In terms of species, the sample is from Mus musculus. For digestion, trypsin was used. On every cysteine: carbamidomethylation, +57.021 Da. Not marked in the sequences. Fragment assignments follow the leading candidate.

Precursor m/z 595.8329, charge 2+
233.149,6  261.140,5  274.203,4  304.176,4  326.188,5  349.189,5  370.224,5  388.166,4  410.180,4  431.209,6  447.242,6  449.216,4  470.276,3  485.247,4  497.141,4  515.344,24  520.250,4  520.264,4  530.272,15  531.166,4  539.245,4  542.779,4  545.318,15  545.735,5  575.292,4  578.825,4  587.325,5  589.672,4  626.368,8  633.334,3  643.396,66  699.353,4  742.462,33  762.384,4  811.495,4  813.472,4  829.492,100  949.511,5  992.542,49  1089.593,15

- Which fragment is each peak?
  {"y_6": 643.396, "y_7 +V": 742.462, "y_8 +S": 829.492, "y_9 +Y": 992.542, "y_10 +P": 1089.593, "y_6-NH3": 626.368, "y_8-H2O": 811.495, "precursor-NH3²⁺": 587.325}

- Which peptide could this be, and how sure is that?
  TPYSVQGLAVR
ID confidence: high

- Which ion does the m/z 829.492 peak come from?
  The identity of the m/z 829.492 peak is y_8: the last 8 residues (SVQGLAVR), charge 1+.